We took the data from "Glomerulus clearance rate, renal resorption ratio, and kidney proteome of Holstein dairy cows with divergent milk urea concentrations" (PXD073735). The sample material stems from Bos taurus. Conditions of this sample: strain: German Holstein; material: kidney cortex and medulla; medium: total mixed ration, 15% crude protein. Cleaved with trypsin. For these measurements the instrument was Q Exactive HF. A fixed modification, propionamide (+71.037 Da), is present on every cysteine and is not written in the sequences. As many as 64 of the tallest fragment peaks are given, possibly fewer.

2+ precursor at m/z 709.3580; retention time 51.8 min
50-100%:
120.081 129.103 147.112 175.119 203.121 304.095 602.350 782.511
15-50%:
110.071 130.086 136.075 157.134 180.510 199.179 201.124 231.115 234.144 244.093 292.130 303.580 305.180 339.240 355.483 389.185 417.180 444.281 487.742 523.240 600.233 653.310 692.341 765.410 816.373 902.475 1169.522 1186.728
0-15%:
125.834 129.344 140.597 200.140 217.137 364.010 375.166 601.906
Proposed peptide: GMDLVHYPSLASK
Match confidence: secure
Mods: none
Molecular formula: C63H100N16O19S
Calculated mass: 1416.7071 Da
Backbone bonds with an ion: 8 of 12
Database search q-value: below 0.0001
Source protein: Aldehyde oxidase 1 (AOX1, P48034)
Order not shown by the fragments: G1-D3, P8-L10
Explained peaks:
110.071: imm(H)
129.103: y1-H2O
130.086: y1-NH3
136.075: imm(Y)
147.112: y1
234.144: y2
304.095: b3
305.180: y3
389.185: a4
417.180: b4
602.350: y6
653.310: b6
765.410: y7
816.373: b7
902.475: y8